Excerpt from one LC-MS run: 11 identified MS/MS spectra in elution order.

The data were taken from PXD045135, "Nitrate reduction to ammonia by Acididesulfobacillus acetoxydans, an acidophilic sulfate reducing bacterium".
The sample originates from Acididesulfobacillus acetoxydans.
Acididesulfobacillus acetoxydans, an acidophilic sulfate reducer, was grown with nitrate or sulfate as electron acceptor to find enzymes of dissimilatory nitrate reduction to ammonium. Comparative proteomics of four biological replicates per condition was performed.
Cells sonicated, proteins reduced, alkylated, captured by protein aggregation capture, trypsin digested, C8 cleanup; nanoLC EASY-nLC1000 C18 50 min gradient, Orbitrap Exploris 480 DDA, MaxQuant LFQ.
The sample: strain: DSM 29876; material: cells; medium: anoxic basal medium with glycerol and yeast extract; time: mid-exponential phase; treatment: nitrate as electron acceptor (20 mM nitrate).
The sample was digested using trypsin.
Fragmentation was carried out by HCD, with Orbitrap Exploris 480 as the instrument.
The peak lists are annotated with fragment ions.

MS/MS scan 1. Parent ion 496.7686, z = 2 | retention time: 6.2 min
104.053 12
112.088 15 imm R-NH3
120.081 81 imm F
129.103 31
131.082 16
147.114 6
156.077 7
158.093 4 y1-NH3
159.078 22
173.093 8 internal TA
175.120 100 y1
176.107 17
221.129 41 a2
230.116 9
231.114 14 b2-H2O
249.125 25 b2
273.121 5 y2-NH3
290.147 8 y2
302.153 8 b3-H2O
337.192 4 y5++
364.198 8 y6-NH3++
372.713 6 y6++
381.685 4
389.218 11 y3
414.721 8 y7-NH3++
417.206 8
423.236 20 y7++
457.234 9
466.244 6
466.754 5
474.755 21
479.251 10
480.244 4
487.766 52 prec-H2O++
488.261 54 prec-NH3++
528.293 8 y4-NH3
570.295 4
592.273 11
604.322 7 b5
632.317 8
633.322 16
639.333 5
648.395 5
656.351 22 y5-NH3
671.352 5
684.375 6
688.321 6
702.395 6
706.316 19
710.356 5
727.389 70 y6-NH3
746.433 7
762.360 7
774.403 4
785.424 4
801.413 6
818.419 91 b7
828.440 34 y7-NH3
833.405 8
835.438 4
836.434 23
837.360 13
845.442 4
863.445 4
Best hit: FTAQRVDR
Confidence in the match: 99%
Other contenders: nothing close
Modified residues: none | Elemental formula: C42H69N15O13 | Precursor error: +2.7 ppm | Matched intensity: 65% | Protein: histidine kinase (DEACI_0998, A0A8S0Y274)

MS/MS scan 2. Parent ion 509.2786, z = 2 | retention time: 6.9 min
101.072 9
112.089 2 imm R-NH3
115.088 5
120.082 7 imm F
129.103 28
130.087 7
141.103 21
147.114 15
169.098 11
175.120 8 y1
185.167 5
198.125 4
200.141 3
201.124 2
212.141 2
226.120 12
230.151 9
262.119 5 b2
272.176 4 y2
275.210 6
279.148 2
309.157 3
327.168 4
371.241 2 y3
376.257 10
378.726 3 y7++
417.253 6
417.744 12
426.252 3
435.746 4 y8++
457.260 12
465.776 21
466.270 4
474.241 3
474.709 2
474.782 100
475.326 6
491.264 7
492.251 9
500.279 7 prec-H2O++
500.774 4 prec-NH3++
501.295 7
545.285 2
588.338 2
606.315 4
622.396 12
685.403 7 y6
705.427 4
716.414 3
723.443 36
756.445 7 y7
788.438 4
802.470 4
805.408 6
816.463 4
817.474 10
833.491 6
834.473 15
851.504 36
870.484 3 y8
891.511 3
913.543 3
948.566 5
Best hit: FNAGEKVPR
Confidence in the match: 90%
Other contenders: nothing close
Modified residues: none | Elemental formula: C45H72N14O13 | Precursor error: +2.3 ppm | Matched intensity: 11% | Protein: Elongation factor P (efp, A0A8S0WZS4)

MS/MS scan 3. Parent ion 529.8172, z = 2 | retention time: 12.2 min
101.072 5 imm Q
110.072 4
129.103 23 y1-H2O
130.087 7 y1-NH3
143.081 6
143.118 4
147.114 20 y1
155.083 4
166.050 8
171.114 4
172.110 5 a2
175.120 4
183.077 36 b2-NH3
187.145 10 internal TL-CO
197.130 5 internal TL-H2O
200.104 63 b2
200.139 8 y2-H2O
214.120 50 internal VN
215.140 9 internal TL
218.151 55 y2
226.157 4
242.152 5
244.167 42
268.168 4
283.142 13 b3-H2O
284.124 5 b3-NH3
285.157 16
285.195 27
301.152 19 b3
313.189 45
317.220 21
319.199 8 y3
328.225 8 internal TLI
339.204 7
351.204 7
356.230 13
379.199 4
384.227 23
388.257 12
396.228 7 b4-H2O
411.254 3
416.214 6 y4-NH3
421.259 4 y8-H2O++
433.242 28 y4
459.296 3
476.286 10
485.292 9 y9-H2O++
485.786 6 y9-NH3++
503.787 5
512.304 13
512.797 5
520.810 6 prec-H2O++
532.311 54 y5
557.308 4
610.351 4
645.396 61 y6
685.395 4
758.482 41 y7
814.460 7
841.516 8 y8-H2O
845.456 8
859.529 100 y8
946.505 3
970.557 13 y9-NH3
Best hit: AQTLIVNTAK
Confidence in the match: 99%
Other contenders: nothing close
Modified residues: none | Elemental formula: C46H83N13O15 | Precursor error: +6.3 ppm | Matched intensity: 67% | Protein: Glycerol-3-phosphate dehydrogenase [NAD(P)+] (gpsA, A0A8S0XC51)

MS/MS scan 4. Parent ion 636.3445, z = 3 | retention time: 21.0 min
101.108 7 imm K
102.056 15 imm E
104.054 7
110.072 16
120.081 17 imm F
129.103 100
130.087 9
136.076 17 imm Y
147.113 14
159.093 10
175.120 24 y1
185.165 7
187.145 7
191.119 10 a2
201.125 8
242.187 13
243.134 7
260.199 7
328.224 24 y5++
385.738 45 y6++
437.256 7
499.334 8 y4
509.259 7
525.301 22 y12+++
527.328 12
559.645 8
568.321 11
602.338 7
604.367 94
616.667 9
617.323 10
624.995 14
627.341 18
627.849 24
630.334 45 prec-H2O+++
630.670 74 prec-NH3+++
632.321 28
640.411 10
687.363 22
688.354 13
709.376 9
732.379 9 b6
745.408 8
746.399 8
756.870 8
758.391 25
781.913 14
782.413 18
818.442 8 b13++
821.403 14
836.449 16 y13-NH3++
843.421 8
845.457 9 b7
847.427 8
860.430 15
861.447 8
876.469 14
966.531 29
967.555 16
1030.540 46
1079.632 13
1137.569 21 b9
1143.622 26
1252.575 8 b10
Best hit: AFDRLEIYEDRVKPR
Confidence in the match: 99%
Other contenders: nothing close
Modified residues: none | Elemental formula: C85H135N25O25 | Precursor error: +2.9 ppm | Matched intensity: 33% | Protein: CoA-substrate-specific enzyme activase domain protein (DEACI_2070, A0A8S0WNM3)

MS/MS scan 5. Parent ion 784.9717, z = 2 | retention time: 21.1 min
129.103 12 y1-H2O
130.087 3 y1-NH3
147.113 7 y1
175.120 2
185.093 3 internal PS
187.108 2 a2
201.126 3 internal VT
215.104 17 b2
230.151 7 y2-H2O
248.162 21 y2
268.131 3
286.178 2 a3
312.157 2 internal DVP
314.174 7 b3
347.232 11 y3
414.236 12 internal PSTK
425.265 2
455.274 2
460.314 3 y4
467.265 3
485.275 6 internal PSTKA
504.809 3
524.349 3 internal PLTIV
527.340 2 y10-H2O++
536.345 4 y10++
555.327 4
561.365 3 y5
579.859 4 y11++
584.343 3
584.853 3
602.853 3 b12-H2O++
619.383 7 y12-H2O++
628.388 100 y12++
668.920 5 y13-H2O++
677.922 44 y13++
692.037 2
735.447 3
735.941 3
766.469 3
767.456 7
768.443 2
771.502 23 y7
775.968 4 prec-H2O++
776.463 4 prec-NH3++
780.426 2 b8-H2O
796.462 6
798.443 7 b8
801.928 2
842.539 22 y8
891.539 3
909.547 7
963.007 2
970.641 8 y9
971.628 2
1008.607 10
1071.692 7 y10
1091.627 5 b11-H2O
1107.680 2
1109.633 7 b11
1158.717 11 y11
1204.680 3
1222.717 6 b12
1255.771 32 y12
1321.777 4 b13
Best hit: VDVPSTKAPLTIVTK
Confidence in the match: 99%
Other contenders: nothing close
Modified residues: none | Elemental formula: C71H125N17O22 | Precursor error: +6.6 ppm | Matched intensity: 85% | Protein: Multiple sugar-binding periplasmic receptor ChvE (DEACI_0417, A0A8S0WW24)

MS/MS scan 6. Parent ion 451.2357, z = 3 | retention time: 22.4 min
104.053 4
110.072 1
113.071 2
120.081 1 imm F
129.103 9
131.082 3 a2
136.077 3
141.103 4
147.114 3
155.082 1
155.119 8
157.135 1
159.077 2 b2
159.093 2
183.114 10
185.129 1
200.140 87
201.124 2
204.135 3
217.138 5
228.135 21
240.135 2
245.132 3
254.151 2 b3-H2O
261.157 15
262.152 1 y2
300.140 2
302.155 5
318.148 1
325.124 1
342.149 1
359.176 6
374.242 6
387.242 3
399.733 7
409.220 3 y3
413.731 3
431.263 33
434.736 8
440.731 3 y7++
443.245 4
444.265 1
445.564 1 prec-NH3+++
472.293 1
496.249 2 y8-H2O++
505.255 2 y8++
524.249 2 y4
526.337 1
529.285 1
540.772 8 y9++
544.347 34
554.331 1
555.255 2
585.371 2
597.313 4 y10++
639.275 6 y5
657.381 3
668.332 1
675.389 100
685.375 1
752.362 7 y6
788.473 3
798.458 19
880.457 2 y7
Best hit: GTLAEKIDDFSR
Confidence in the match: 90%
Other contenders: nothing close
Modified residues: none | Elemental formula: C58H94N16O21 | Precursor error: +5.4 ppm | Matched intensity: 10% | Protein: Acylase ACY 1 (DEACI_1130, A0A8S0XVS0)
Probable second peptide in the scan: NIMIGLGGK (2+), giving y1 147.114, y2 204.135, b2 228.135, y3 261.157, b3 359.176, y4 374.242, y5 431.263, b5 529.285, y6 544.347, y7 675.389, y8 788.473

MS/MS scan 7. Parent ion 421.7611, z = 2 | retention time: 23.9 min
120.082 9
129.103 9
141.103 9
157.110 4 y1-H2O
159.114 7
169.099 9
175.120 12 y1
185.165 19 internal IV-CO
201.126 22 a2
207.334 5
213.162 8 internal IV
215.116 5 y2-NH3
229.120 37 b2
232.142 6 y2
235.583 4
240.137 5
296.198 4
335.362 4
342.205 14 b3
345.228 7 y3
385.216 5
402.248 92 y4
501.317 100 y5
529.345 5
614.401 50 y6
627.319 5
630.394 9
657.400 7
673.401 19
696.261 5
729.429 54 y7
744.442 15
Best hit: LDIVGIGR
Confidence in the match: 99%
Other contenders: nothing close
Modified residues: none | Elemental formula: C37H67N11O11 | Precursor error: +6.5 ppm | Matched intensity: 76% | Protein: NADH oxidase (DEACI_0915, A0A8S0VW01)

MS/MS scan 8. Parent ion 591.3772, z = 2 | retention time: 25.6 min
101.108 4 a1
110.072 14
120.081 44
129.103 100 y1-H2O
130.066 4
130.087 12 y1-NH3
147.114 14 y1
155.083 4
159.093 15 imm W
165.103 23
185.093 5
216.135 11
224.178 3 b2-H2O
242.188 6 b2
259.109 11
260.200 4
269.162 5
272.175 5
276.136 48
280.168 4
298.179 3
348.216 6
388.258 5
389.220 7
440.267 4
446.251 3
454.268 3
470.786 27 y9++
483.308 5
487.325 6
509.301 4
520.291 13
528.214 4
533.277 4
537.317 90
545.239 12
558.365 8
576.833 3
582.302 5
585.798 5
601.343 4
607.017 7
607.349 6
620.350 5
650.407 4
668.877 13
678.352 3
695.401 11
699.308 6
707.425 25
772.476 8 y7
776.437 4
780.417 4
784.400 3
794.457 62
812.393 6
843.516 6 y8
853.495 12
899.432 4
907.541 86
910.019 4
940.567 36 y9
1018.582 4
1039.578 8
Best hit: KLPAGAWVLVK
Confidence in the match: 90%
Other contenders: nothing close
Modified residues: none | Elemental formula: C58H96N14O12 | Precursor error: +5.6 ppm | Matched intensity: 26% | Protein: UDP-N-acetylmuramoyl-tripeptide--D-alanyl-D-alanine ligase (murF, A0A8S0WHS8)
Probable second peptide in the scan: KWDDPGLSKPSLWGTHAVGALK (4+), giving y2 260.200, y4 388.258, y5 487.325, b4 545.239, y6 558.365, b7 812.393, y9 853.495, b8 899.432, y10 1039.578

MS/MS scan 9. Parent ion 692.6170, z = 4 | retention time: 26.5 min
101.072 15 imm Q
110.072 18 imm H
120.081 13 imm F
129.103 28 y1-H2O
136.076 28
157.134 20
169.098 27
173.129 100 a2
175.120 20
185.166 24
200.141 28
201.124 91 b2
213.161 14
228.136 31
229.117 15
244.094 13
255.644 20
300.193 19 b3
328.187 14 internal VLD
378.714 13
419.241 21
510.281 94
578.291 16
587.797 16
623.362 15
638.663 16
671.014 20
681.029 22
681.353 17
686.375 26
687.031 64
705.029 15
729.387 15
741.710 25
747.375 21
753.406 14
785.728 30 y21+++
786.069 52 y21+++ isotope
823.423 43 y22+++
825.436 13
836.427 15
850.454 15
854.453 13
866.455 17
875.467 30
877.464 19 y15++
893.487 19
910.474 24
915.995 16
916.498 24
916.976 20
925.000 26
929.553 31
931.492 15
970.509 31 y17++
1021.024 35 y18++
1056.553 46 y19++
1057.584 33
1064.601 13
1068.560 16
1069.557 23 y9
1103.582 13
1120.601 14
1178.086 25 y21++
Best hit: TVVLDQATGEFRIPNGSIGHRWEGK
Confidence in the match: 90%
Other contenders: nothing close
Modified residues: none | Elemental formula: C122H191N37O37 | Precursor error: +6.8 ppm | Matched intensity: 37% | Protein: nitrate reductase (quinone) (DEACI_1355, A0A8S0WF62)

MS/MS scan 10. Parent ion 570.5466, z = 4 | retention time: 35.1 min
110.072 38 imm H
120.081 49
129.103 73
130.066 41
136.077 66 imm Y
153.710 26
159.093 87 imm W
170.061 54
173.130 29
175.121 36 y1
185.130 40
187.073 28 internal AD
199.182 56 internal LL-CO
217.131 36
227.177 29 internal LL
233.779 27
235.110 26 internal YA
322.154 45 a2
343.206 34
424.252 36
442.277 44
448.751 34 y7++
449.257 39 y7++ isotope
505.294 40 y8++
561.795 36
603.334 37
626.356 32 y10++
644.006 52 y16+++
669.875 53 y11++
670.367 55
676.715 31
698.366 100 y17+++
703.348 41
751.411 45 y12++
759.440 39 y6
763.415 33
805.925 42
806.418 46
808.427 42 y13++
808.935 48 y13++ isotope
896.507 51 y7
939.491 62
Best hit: WYADKNYSELLHEDLKVR
Confidence in the match: 99%
Other contenders: nothing close
Modified residues: none | Elemental formula: C104H155N27O31 | Precursor error: +8.4 ppm | Matched intensity: 53% | Protein: Small ribosomal subunit protein uS3 (rpsC, A0A8S0XVA3)

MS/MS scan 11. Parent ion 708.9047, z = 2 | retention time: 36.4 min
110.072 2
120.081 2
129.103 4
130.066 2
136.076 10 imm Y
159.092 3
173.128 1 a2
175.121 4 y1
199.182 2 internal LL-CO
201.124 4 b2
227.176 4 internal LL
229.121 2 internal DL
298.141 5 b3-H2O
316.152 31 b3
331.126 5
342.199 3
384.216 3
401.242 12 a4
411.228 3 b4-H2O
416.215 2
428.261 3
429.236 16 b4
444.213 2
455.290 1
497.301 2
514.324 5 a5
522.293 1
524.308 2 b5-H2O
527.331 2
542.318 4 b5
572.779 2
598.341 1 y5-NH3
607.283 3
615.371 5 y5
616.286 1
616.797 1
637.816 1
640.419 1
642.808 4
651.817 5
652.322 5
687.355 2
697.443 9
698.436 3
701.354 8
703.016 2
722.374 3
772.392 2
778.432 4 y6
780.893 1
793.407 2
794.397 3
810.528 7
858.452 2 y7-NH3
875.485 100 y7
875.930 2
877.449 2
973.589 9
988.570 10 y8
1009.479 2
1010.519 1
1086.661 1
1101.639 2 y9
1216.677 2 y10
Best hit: LSDLLPYPMIVR
Confidence in the match: 99%
Other contenders: nothing close
Modified residues: none | Elemental formula: C66H109N15O17S | Precursor error: +7.2 ppm | Matched intensity: 66% | Protein: Transcription regulator HTH, LysR (DEACI_1906, A0A8S0WFQ0)
Probable second peptide in the scan: TGGDIYIGIVGPVR (2+), giving b4 331.126, y4 428.261, b5 444.213, y5 527.331, y6 640.419, y7 697.443, y8 810.528, y9 973.589